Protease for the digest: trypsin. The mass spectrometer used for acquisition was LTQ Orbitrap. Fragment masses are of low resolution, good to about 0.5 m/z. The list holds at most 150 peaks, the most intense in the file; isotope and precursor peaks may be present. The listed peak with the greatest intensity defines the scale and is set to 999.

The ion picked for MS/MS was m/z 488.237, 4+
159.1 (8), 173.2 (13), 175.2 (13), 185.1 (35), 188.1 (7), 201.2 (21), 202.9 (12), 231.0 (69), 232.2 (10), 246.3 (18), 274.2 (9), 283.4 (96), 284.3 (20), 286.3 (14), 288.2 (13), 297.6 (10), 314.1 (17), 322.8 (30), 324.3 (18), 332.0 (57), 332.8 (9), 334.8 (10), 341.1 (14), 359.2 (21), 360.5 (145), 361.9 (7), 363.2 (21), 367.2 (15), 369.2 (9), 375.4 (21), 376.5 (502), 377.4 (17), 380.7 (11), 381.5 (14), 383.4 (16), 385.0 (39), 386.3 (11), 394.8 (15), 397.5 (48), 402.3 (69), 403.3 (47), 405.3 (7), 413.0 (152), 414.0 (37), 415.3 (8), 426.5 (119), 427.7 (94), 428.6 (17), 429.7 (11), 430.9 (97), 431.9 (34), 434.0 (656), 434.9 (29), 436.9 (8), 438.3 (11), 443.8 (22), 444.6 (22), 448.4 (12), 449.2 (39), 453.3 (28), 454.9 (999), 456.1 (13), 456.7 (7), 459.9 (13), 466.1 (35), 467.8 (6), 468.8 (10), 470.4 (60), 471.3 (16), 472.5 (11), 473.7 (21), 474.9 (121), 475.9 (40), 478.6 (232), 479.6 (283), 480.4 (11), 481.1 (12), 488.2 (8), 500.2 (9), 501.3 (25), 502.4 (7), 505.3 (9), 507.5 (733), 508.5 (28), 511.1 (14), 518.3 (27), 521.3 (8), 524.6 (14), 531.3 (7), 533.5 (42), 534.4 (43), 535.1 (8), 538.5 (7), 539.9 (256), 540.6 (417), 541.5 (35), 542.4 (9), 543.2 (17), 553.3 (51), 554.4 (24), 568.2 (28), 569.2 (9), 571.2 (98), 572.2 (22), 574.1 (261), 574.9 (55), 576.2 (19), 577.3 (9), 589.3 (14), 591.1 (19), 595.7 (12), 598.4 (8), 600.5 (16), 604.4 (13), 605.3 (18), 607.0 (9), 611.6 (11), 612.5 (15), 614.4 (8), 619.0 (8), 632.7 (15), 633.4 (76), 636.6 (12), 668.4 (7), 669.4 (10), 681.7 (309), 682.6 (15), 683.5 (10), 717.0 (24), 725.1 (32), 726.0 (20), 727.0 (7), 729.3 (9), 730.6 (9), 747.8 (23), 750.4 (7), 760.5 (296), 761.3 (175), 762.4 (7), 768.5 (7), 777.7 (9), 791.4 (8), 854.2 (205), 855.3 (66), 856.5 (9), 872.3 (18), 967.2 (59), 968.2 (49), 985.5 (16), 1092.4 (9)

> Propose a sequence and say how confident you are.
DDTVSAPGELVDGEHPRR
Assignment confidence: confident, 99%

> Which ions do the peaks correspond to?
454.9,y12^3
507.5,y14^3
434.0,y7^2
376.5,y6^2
540.6,y15^3
681.7,y12^2
760.5,y14^2
574.1,y16^3
539.9,y9^2
478.6,y13^3
854.2,b9-H2O
413.0,b4-H2O
360.5,y9^3
571.2,b6-H2O
430.9,b4
283.4,y4^2
427.7,b9-H2O^2
231.0,b2
855.3,b9-H2O M+1
332.0,b3
414.0,b4-H2O M+1
431.9,b4 M+1
518.3,b5
717.0,y13^2
572.2,b6-H2O M+1

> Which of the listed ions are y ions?
y4, y6, y7, y9, y12, y13, y14, y15 and y16.

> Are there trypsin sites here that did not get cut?
Yes, 1: after R17.

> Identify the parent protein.
2-oxoglutarate-dependent dioxygenase DAO (DAO, Q7XKU5), residues 254 to 271; the same sequence is also encoded elsewhere (other genes: 1).